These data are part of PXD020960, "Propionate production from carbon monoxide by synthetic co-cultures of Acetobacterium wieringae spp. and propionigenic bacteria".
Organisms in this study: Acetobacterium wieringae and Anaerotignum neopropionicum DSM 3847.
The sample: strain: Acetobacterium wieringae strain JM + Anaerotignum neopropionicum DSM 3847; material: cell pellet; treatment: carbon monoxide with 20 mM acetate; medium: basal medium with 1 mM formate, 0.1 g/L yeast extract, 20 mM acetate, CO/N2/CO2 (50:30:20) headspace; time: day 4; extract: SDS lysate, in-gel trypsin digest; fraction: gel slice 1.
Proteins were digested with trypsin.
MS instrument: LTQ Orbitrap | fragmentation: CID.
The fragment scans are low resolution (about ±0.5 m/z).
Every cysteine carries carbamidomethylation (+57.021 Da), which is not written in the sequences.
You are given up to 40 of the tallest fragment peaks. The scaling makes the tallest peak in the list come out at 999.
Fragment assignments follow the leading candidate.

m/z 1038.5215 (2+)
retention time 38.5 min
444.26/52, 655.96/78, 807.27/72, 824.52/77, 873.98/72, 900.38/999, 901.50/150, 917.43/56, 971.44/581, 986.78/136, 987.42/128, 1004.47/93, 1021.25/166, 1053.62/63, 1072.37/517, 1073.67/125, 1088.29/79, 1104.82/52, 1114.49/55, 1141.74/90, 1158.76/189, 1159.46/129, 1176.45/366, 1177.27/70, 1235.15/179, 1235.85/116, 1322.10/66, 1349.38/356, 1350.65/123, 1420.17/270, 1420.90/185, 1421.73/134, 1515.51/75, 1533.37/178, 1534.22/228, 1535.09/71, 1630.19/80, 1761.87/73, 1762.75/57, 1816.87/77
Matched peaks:
b3 444.26
b7-NH3 824.52
y8 900.38
y8 isotope 901.50
y9 971.44
b8-NH3 987.42
b8 1004.47
y10 1072.37
b9-NH3 1088.29
b10-NH3 1159.46
b10 1176.45
b10 isotope 1177.27
y12 1349.38
y16 1761.87
y16 isotope 1762.75
b16 1816.87
Putative peptide: WQEVLANYTAPELDADIK
Reliability: confident
Mods: none
Precursor mass error: +3.5 ppm
Bonds covered: 7 of 17
Protein: Methyltransferase (mtgB, A0A5D0WHW4)
Measured neutral mass: 2075.028 Da
Residues the ladder does not order: W1-Q2, V4-A6, N7-Y8, P11-D16, I17-K18